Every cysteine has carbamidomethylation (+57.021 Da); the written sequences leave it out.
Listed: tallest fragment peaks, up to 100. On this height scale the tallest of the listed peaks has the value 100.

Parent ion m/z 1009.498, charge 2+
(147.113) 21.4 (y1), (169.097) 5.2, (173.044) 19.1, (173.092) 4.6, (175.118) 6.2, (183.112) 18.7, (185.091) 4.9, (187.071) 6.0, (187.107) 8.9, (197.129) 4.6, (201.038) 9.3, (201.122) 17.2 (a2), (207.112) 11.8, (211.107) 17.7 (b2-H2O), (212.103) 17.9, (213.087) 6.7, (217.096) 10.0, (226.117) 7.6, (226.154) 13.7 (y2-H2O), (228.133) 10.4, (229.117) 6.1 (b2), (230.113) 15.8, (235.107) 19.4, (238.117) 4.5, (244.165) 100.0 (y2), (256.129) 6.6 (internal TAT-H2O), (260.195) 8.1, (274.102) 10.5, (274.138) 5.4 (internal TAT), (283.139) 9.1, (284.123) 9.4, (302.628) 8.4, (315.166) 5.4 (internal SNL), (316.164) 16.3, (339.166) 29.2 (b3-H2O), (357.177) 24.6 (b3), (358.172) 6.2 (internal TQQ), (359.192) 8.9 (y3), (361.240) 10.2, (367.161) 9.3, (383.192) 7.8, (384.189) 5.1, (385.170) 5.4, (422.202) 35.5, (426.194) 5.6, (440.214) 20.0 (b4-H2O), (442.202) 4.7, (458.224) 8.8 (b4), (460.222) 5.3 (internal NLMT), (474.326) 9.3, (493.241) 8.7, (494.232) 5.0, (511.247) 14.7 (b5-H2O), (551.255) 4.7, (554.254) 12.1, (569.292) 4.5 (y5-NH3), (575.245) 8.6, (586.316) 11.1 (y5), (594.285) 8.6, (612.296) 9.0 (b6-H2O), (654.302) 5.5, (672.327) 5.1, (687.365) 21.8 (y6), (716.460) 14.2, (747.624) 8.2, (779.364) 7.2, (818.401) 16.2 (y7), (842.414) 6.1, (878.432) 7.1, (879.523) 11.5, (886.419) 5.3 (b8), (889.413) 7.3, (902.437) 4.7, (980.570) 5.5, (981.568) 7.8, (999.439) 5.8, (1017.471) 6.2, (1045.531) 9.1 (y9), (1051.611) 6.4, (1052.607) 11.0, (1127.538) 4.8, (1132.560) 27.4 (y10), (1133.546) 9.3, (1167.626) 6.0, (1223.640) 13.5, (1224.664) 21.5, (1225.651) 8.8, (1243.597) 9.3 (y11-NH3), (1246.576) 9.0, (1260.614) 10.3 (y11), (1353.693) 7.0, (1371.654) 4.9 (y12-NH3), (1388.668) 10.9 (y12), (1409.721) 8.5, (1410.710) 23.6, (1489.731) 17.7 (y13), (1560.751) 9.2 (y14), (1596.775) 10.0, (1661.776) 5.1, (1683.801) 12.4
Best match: EVQTATQQSNLMTNLDPK
Confidence: near certain
Alternative assignments: n/a
Modified residues: none
Elemental formula: C83H140N24O32S
Share of listed intensity explained: 42%
Bonds covered: 14 of 17
Source protein: EMP1-trafficking protein (PF3D7_1302000, Q8IEI6)
Precursor neutral mass: 2016.981 Da

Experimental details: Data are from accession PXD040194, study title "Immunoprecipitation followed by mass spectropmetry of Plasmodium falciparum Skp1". The sample was taken from Plasmodium falciparum 3D7. Enzyme used for proteolysis: trypsin. Precursors were fragmented using HCD; instrument: Q Exactive HF.